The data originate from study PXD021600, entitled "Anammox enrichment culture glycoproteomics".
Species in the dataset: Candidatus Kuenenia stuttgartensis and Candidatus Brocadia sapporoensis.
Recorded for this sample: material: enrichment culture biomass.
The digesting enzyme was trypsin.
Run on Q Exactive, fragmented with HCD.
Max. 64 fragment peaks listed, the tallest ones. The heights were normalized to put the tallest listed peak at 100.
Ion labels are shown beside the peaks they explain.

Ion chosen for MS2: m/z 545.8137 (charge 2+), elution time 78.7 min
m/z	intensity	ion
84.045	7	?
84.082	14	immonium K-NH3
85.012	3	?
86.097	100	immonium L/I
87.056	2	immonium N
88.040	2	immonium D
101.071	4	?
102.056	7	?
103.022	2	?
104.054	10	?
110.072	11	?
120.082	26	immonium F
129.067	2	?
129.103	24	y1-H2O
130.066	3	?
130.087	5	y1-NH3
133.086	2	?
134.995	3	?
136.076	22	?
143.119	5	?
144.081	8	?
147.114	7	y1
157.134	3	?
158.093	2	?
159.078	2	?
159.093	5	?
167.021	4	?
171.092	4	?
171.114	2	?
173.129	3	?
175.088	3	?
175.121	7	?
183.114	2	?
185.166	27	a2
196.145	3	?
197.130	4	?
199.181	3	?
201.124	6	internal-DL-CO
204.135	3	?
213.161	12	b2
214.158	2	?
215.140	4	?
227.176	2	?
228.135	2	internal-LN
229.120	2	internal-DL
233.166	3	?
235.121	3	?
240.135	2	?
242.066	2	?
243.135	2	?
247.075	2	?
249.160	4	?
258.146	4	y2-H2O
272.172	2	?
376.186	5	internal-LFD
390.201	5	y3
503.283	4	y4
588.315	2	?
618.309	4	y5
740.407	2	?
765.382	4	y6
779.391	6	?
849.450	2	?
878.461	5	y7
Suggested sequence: IVLFDLNT(+27.99)K (favoured, 75%)